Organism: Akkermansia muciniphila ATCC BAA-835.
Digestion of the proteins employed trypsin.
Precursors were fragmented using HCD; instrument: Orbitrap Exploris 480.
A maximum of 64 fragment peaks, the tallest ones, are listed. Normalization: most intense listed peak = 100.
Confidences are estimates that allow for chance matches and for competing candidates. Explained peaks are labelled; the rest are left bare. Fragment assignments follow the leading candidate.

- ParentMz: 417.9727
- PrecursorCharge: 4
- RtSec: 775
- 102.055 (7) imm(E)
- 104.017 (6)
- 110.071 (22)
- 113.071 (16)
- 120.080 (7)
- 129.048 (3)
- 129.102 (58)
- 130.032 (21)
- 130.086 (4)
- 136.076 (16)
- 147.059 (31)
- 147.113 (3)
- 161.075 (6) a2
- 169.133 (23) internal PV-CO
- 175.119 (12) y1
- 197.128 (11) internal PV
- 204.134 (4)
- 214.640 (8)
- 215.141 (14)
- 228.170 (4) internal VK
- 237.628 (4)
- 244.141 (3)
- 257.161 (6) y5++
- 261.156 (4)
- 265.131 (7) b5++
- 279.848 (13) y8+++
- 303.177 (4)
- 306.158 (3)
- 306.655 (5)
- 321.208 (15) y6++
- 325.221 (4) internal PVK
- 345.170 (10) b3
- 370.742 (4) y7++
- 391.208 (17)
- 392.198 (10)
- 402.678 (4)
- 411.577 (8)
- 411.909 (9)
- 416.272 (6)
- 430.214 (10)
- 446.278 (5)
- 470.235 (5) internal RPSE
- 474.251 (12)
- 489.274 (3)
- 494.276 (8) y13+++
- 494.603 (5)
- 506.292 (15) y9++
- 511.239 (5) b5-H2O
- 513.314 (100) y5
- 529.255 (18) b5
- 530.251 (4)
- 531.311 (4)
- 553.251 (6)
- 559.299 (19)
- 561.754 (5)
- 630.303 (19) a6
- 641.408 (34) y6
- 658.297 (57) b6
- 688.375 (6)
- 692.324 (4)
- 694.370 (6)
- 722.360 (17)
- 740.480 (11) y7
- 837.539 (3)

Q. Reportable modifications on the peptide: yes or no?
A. Yes, propionamide on C7.

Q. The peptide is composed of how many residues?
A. Number of residues: 15.

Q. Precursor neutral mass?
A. Neutral mass: 1667.862 Da; formula: (m/z − 1.00728) × 4.

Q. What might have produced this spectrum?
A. GMRPSEC(pam)PVKPGAIR (fairly confident, 90%)

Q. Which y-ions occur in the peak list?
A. y1, y5, y6, y7, y8, y9 and y13.

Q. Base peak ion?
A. The m/z 513.314 peak is y5, meaning the last 5 residues (PGAIR), charge 1+.

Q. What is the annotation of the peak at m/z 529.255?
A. mz=529.255; ion=b5; description=the first 5 residues (GMRPS), charge 1+